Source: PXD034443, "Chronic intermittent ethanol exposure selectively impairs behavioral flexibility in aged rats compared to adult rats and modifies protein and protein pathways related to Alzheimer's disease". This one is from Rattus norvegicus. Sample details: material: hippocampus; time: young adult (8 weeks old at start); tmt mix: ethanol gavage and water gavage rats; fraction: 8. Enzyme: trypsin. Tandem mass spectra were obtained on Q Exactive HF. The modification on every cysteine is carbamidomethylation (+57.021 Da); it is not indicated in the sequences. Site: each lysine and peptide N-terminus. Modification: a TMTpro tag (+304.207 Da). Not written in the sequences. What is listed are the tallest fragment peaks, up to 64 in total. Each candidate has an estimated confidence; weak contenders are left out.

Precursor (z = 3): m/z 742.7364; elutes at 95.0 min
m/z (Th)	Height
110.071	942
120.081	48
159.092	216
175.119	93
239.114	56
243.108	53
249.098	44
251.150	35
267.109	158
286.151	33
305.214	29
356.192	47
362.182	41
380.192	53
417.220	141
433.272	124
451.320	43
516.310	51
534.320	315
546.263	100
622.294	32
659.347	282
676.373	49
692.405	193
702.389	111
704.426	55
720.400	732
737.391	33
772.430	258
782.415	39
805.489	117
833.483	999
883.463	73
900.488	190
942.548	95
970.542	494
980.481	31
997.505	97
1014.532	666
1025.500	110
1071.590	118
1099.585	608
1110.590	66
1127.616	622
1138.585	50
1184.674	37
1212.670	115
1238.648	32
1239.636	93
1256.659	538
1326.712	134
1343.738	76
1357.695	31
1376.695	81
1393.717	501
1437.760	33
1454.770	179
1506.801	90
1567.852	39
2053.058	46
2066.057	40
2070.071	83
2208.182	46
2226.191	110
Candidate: QTWIHEINQILENQR (0.99)
Calculated monoisotopic mass: 2225.1878 Da
Error: -0.2 ppm
Cleavages seen: 13 of 14
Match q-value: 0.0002
Source protein: Triple functional domain protein (Trio, F1M0Z1)
Protein positions: 2261-2275
Measured neutral mass: 2225.187 Da
What each peak is: 833.483 b4+, 110.071 imm(H), 720.400 b3+, 1014.532 y8+, 1127.616 y9+, 1099.585 b6+, 1256.659 y10+, 1393.717 y11+, 970.542 b5+, 534.320 b2+, 659.347 y5+, 772.430 y6+, 159.092 imm(W), 692.405 a3+, 900.488 y7+, 1454.770 b9+, 267.109 internal HE, 417.220 y3+, 1326.712 b8+, 433.272 b1+, 1071.590 a6+, 805.489 a4+, 1212.670 b7+, 702.389 b3-H2O+, 2226.191 precursor+, 546.263 y4+, 997.505 y8-NH3+, 942.548 a5+, 175.119 y1+, 1239.636 y10-NH3+, 1506.801 y12+, 1376.695 y11-NH3+, 883.463 y7-NH3+, 1110.590 y9-NH3+, 239.114 internal HE-CO, 380.192 internal IHE, 243.108 internal NQ, 516.310 b2-H2O+, 356.192 internal INQ, 249.098 internal HE-H2O, 362.182 internal IHE-H2O, 1567.852 b10+, 1184.674 a7+, 251.150 internal IH, 286.151 y2-NH3+, 1238.648 y10-H2O+, 305.214 whole tag